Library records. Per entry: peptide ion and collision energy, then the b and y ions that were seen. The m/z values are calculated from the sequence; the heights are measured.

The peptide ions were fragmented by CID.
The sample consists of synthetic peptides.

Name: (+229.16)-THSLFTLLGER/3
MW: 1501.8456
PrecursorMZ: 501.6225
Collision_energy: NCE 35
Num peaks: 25
175.119 17 y1
234.642 8 b2++
278.158 38 b3++
304.162 6 y2
331.218 2 b1
334.700 56 b4++
344.703 12 y6++
361.183 96 y3
408.234 65 b5++
418.237 8 y7++
458.758 56 b6++
468.277 25 b2
474.267 100 y4
474.779 31 y8++
515.300 58 b7++
555.309 19 b3
571.842 33 b8++
587.351 42 y5
600.353 15 b9++
664.874 12 b10++
668.393 21 b4
688.399 67 y6
815.461 8 b5
835.467 62 y7
948.551 4 y8

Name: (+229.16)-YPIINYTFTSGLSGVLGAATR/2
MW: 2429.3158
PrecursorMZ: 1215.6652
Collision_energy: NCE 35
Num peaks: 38
393.234 80 b1
472.780 10 y10++
475.262 15 y5
490.286 19 b2
501.291 6 y11++
544.807 3 y12++
588.346 12 y6
603.370 52 b3
716.454 55 b4
719.388 3 y15++
744.436 24 y8
830.497 50 b5
831.468 63 y9
857.942 9 y17++
914.484 23 y18++
944.552 12 y10
971.026 26 y19++
993.561 43 b6
1001.574 59 y11
1019.552 22 y20++
1088.606 67 y12
1094.608 29 b7
1189.654 100 y13
1241.677 14 b8
1336.722 50 y14
1342.724 17 b9
1429.756 7 b10
1437.770 78 y15
1486.778 13 b11
1599.862 10 b12
1600.833 64 y16
1686.894 12 b13
1714.876 94 y17
1743.916 6 b14
1827.960 34 y18
1842.984 8 b15
1941.044 2 y19
1956.068 12 b16

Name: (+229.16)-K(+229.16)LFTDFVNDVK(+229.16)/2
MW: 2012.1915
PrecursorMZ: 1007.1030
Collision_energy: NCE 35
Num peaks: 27
376.276 21 y1
475.344 76 y2
532.331 9 b5++
587.428 31 b1
590.371 7 y3
605.865 4 b6++
655.400 3 b7++
657.351 1 y9++
700.512 14 b2
704.414 14 y4
712.421 3 b8++
769.935 31 b9++
803.482 8 y5
819.469 10 b10++
847.581 15 b3
948.628 8 b4
950.551 76 y6
1063.655 100 b5
1065.578 12 y7
1166.625 12 y8
1210.724 10 b6
1309.792 15 b7
1313.694 17 y9
1423.835 9 b8
1426.778 21 y10
1538.862 77 b9
1637.930 16 b10

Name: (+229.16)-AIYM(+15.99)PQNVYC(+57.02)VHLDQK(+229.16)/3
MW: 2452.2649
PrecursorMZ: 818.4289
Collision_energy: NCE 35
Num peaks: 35
301.207 13 b1
366.726 2 y4++
376.276 27 y1
414.291 21 b2
435.256 46 y5++
484.790 10 y6++
504.334 85 y2
564.805 17 y7++
577.355 29 b3
619.361 100 y3
646.337 39 y8++
695.871 6 y9++
724.390 77 b4
732.445 95 y4
752.893 6 y10++
861.421 83 b12++
865.448 46 y12++
869.504 94 y5
917.963 40 b13++
938.966 2 y13++
949.501 12 b6
968.573 27 y6
975.476 59 b14++
1020.498 5 y14++
1039.505 16 b15++
1063.544 13 b7
1077.040 5 y15++
1128.603 27 y7
1162.613 20 b8
1291.667 28 y8
1325.676 7 b9
1390.735 4 y9
1485.707 2 b10
1504.778 4 y10
1584.775 9 b11

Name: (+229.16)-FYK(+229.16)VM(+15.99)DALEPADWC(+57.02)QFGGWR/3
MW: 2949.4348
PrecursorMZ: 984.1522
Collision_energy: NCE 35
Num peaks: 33
377.239 4 b1
449.284 7 b3++
475.241 7 y4
498.818 7 b4++
540.302 7 b2
572.335 4 b5++
622.310 7 y5
629.849 59 b6++
665.367 22 b7++
690.301 52 y11++
721.910 30 b8++
750.368 7 y6
754.822 100 y12++
786.431 96 b9++
834.957 4 b10++
870.476 15 b11++
897.560 7 b3
910.399 15 y7
927.989 52 b12++
1096.478 52 y8
1165.073 4 b15++
1211.505 11 y9
1258.691 4 b6
1282.542 4 y10
1287.609 7 y19++
1295.629 4 b18++
1329.728 4 b7
1379.595 74 y11
1388.669 7 b19++
1508.638 19 y12
1571.854 7 b9
1621.722 4 y13
1692.759 19 y14

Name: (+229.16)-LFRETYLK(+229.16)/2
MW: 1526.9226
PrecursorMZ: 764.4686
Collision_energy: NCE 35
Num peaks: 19
343.254 33 b1
376.276 100 y1
377.239 10 y4++
489.360 47 y2
490.323 28 b2
519.811 7 y6++
520.292 7 b6++
576.834 16 b7++
593.345 28 y7++
646.424 44 b3
652.423 34 y3
753.471 39 y4
775.466 27 b4
876.514 12 b5
882.513 69 y5
1038.615 10 y6
1039.577 28 b6
1152.661 75 b7
1185.683 19 y7

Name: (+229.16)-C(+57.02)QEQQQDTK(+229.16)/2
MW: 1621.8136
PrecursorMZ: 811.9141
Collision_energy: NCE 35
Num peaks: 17
376.276 10 y1
390.201 11 b1
477.323 86 y2
518.259 7 b2
553.288 2 y7++
592.350 10 y3
647.302 22 b3
720.409 7 y4
775.361 17 b4
848.468 4 y5
903.419 16 b5
976.526 14 y6
1031.478 9 b6
1105.569 10 y7
1146.505 100 b7
1233.627 6 y8
1247.552 7 b8

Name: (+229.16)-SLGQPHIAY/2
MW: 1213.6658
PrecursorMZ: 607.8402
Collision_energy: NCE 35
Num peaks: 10
425.243 100 b6++
430.286 1 b2
481.785 77 b7++
487.308 2 b3
503.261 4 y4
517.303 83 b8++
600.314 6 y5
615.366 23 b4
712.419 1 b5
849.478 7 b6

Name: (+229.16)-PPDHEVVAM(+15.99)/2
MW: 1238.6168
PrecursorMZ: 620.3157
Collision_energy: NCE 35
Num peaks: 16
237.090 17 y2
336.159 10 y3
338.684 9 b4++
403.206 39 b5++
435.227 4 y4
452.740 86 b6++
502.274 100 b7++
537.793 89 b8++
539.303 11 b3
564.270 2 y5
676.362 7 b4
701.329 3 y6
805.404 11 b5
904.473 35 b6
1003.541 46 b7
1074.578 15 b8

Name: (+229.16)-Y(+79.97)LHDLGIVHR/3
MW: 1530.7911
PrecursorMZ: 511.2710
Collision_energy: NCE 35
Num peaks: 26
156.593 3 y2++
175.119 10 y1
262.669 3 y4++
291.180 2 y5++
312.178 5 y2
347.722 61 y6++
362.175 45 b3++
405.235 9 y7++
411.246 23 y3
419.689 100 b4++
473.200 11 b1
473.764 6 y8++
476.231 46 b5++
504.741 69 b6++
524.330 12 y4
530.307 2 y9++
561.283 18 b7++
581.352 49 y5
586.284 8 b2
610.818 10 b8++
679.347 34 b9++
694.436 30 y6
723.343 4 b3
809.463 19 y7
838.370 7 b4
1220.628 2 b8

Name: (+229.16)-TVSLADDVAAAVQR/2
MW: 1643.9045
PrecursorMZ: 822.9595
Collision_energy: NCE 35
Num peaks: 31
303.178 5 y2
331.218 13 b1
357.716 5 y7++
402.246 8 y3
430.286 18 b2
472.743 5 y9++
473.283 13 y4
508.262 15 y10++
517.318 31 b3
544.320 8 y5
564.804 8 y11++
608.320 8 y12++
615.357 21 y6
630.402 36 b4
657.854 5 y13++
701.440 64 b5
714.426 100 y7
816.466 26 b6
829.453 31 y8
931.493 72 b7
944.480 18 y9
1015.517 49 y10
1030.562 15 b8
1101.599 10 b9
1128.601 10 y11
1172.636 8 b10
1215.633 26 y12
1243.673 10 b11
1314.701 21 y13
1342.742 5 b12
1470.800 8 b13

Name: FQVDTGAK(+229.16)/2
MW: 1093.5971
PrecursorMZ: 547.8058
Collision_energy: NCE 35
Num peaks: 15
276.134 77 b2
303.195 1 y4++
375.203 34 b3
376.276 64 y1
410.242 4 y6++
447.313 30 y2
474.272 13 y7++
490.230 30 b4
504.334 69 y3
591.277 24 b5
605.382 34 y4
648.299 16 b6
719.336 41 b7
720.409 76 y5
819.477 100 y6

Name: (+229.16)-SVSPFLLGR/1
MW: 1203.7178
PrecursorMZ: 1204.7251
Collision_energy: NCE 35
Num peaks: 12
416.271 12 b2
458.309 4 y4
503.303 31 b3
600.355 1 b4
605.377 2 y5
702.430 19 y6
747.424 50 b5
789.462 12 y7
860.508 100 b6
888.530 8 y8
973.592 89 b7
1030.613 64 b8